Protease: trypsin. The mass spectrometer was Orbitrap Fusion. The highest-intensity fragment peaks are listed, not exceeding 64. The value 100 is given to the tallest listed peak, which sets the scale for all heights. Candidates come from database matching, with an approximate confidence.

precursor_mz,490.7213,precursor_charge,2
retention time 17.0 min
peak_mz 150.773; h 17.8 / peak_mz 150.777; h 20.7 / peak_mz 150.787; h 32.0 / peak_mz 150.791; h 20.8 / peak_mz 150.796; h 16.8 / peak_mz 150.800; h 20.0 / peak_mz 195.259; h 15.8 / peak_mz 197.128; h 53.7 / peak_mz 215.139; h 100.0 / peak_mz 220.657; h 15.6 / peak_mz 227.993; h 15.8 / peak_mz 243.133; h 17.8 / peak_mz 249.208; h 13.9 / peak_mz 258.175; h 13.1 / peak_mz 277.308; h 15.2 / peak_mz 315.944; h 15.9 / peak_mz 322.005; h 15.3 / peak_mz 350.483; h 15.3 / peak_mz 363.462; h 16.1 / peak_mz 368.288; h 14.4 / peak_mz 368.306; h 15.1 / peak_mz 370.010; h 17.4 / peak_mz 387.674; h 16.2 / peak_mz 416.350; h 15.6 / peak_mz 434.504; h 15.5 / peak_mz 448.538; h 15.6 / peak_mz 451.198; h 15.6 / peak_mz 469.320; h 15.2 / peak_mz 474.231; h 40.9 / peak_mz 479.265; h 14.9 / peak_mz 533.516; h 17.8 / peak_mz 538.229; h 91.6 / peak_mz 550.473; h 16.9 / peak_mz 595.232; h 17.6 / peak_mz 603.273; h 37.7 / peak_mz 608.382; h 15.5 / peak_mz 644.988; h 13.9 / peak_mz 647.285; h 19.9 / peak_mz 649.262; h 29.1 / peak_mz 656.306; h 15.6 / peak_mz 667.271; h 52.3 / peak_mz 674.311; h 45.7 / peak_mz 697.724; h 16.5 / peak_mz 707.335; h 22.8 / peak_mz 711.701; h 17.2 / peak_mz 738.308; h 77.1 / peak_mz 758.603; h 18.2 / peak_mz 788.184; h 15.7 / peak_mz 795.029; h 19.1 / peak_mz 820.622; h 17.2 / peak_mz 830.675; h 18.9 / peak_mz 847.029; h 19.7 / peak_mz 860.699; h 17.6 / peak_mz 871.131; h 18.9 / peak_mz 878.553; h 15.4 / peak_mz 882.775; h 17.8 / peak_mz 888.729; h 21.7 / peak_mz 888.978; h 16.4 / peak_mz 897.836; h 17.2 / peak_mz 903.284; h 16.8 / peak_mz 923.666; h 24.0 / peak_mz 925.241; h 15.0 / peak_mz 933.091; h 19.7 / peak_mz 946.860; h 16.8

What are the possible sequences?
ELAESEM[+15.9949]R [99%]

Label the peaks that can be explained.
215.139 a2+ | 243.133 b2+ | 451.198 y3+ | 474.231 y4-CH4SO+ | 538.229 y4+ | 603.273 y5-CH4SO+ | 649.262 y5-H2O+ | 667.271 y5+ | 674.311 y6-CH4SO+ | 738.308 y6+

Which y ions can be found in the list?
y3, y4, y5 and y6.

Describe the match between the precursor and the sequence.
The calculated m/z equals 490.7213; accordingly, the error equals 0.0 ppm.

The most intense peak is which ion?
At m/z 215.139 the ion is a2+, which denotes the first 2 residues (EL), charge 1+, minus CO.

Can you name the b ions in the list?
b2.